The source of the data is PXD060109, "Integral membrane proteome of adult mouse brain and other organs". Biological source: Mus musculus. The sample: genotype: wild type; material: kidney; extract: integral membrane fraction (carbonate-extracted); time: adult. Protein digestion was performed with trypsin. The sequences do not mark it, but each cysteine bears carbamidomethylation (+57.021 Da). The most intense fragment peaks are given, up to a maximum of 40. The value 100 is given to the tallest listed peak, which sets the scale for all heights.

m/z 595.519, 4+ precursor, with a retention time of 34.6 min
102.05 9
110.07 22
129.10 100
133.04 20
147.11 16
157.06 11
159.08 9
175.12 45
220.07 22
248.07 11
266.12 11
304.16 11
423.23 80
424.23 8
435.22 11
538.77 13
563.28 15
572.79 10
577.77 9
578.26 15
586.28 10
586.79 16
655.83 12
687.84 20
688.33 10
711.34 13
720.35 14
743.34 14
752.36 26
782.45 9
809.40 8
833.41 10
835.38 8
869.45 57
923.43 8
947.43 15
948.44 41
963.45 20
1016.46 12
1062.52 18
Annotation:
102.05,E immonium
133.04,a1
175.12,y1
220.07,a2
248.07,b2
304.16,y2
435.22,y7^2+
572.79,y9^2+
655.83,y11-CH4SO^2+
687.84,y11^2+
711.34,y18^3+
743.34,y12-H2O^2+
752.36,y12^2+
869.45,y7
1016.46,y8
Call: CSTGENNLETEKM(ox)PPNKEER
How sure: probable, 90%
Runners-up: n/a
Mods: oxidation on M13; Measured neutral mass: 2378.047 Da; Residues whose order the peaks leave open: C1-S2, T3-L8, T10-E11, P14-E18